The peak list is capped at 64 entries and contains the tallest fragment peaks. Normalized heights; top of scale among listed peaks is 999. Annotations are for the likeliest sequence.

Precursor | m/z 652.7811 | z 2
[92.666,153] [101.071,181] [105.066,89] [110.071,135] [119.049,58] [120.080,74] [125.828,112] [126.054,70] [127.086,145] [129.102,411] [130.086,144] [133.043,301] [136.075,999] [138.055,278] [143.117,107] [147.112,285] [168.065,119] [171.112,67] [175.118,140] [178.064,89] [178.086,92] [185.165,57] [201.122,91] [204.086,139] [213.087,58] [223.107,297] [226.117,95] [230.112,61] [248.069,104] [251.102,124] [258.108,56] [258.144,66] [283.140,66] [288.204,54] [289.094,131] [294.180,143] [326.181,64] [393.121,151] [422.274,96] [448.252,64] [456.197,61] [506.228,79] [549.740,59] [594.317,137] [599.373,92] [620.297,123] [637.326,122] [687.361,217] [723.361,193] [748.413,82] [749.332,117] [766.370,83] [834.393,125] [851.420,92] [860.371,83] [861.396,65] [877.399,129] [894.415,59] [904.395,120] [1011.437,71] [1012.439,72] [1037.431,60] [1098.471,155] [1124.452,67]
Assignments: nothing assigned
Hits: unassigned
Observed mass: 1303.548 Da

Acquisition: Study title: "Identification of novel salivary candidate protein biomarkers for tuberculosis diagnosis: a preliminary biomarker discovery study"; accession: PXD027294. The sample under study is from Homo sapiens. Proteins were proteolysed with trypsin. Acquired on Q Exactive with HCD.